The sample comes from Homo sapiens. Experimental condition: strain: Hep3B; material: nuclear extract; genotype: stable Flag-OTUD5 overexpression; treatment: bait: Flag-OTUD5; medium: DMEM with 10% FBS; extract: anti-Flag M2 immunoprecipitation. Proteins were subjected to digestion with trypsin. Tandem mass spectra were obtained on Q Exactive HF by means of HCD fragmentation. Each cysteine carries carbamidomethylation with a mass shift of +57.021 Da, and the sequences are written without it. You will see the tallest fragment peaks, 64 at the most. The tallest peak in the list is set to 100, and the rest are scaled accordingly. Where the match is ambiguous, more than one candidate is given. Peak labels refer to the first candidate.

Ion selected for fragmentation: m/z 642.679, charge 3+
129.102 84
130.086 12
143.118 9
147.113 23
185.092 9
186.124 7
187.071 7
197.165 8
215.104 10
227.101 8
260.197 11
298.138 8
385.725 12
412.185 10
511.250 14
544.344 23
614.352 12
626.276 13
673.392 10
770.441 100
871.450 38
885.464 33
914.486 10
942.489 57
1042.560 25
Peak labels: 147.113 (y1), 260.197 (y2), 544.344 (y5), 673.392 (y6), 770.441 (y7), 385.725 (y7²⁺), 885.464 (y8), 871.450 (b8), 942.489 (b9), 129.102 (y1-H2O), 130.086 (y1-NH3), 187.071 (internal EG), 215.104 (internal VD), 227.101 (internal PE), 298.138 (internal PEA), 412.185 (internal PEAN), 511.250 (internal PEANV)
Candidate: KVLQSEGEAVDPEANVIK
ID confidence: 90%
Other candidates: none
Mods: none; Elemental formula: C83H140N22O30; Theoretical neutral mass: 1925.0106 Da; Intensity explained: 83%; Bonds covered: 8 of 17; Organism: Homo sapiens; Neutral mass: 1925.015 Da